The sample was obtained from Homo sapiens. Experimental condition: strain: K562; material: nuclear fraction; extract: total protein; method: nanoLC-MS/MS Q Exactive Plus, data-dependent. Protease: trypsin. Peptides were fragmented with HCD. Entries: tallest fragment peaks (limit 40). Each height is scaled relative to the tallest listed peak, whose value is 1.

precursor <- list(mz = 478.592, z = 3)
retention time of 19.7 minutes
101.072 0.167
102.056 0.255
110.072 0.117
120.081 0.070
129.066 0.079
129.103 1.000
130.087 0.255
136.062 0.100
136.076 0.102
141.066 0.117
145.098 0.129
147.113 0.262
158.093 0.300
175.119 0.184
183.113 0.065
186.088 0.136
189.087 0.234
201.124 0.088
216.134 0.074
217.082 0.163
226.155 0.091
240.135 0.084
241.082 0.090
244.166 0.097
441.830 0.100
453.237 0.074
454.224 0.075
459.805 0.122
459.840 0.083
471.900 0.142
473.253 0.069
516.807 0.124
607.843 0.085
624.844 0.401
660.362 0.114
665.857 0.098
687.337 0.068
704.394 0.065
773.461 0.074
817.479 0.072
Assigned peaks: 102.056 imm(E), 129.103 y1-H2O, 130.087 y1-NH3, 147.113 y1, 158.093 a2, 186.088 b2, 473.253 b9++, 516.807 y9++, 624.844 y11++, 660.362 y12++, 704.394 y6, 817.479 y7
Top candidate: NASESKLSKDNLK - 0.99
Modified residues: none | Formula: C59H104N18O23 | Monoisotopic mass: 1432.7522 Da | Share of listed intensity explained: 51% | From protein: U3 small nucleolar RNA-associated protein 18 homolog (UTP18, Q9Y5J1) | Protein positions: 167-179 | Taxon: Homo sapiens | Stretches of unproven order: S3-E4, S5-K6, S8-K9, D10-L12